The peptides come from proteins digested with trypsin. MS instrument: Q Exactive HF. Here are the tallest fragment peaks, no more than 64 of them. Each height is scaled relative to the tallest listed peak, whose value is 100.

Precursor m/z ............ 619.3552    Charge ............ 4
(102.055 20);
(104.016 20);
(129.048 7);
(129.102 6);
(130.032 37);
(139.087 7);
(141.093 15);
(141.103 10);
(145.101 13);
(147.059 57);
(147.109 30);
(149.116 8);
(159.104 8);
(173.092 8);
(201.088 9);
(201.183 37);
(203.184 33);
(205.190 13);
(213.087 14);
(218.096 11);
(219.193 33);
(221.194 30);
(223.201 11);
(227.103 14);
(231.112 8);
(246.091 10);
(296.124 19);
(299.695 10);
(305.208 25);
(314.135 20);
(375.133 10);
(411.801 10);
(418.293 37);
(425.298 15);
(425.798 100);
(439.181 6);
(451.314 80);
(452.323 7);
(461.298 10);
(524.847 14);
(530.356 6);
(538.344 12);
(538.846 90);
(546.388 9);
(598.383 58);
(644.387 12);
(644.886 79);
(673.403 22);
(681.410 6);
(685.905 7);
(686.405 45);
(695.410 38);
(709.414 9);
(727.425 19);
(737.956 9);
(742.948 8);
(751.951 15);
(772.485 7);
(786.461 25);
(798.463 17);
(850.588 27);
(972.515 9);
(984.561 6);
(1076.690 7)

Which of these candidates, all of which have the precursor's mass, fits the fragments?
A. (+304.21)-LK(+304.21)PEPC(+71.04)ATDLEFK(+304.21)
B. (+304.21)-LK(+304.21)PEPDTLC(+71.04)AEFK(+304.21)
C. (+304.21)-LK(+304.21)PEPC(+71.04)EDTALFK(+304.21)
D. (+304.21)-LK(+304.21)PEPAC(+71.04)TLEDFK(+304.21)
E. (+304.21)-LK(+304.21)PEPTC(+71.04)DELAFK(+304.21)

B ((+304.21)-LK(+304.21)PEPDTLC(+71.04)AEFK(+304.21)).

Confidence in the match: 0.90
Ions assigned: 102.055: immonium E, 173.092: AE-CO internal, 201.088: AE internal, 213.087: PD internal, 218.096: C(+71.04)A-CO internal, 227.103: PE internal, 246.091: C(+71.04)A internal, 296.124: PDT-H2O internal, 299.695: y2++, 305.208: tag ion, 314.135: PDT internal, 375.133: C(+71.04)AE internal, 418.293: b1, 425.798: b2++, 439.181: PEPD internal, 451.314: y1, 530.356: K(+304.21)P internal, 538.846: b4++, 598.383: y2, 644.886: b6++, 686.405: b7-H2O++, 695.410: b7++, 709.414: y3-H2O, 727.425: y3, 742.948: b8-H2O++, 751.951: b8++, 798.463: y4, 850.588: b2, 972.515: y5, 1076.690: b4